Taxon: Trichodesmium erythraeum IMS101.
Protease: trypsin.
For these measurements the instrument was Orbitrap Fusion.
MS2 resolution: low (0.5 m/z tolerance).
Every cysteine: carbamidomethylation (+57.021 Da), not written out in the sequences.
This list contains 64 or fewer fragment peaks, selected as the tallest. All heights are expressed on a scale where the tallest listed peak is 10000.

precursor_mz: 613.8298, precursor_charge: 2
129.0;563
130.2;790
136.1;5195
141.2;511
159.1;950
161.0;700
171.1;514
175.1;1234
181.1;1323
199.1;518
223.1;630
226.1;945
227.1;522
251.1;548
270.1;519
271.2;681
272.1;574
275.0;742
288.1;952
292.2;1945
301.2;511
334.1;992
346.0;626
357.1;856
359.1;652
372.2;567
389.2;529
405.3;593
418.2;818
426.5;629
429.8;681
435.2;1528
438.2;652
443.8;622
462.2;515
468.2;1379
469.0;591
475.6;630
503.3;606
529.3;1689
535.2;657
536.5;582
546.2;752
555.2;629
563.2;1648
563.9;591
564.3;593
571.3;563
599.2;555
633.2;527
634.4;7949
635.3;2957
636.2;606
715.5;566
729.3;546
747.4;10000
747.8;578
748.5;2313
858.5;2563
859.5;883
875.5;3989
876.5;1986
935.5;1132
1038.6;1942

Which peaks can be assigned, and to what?
747.4 y6 | 634.4 y5 | 136.1 immonium Y | 875.5 y7 | 635.3 y5 13C | 858.5 y7-NH3 | 876.5 y7 13C | 1038.6 y8 | 563.2 y4 or y9²⁺ | 435.2 y3 | 175.1 y1 | 334.1 b3-H2O | 288.1 y2 | 859.5 y7-NH3 13C | 418.2 y3-NH3 | 546.2 y4-NH3 | 161.0 a2 | 271.2 y2-NH3 | 270.1 y2-H2O | 462.2 b4-H2O | 171.1 b2-H2O

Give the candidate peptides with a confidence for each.
TSYQIAQFLR (firm)

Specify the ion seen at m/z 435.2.
m/z 435.2: y3, the last 3 residues (FLR), charge 1+.

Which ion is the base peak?
m/z 747.4 is due to y6, that is, the last 6 residues (IAQFLR), charge 1+.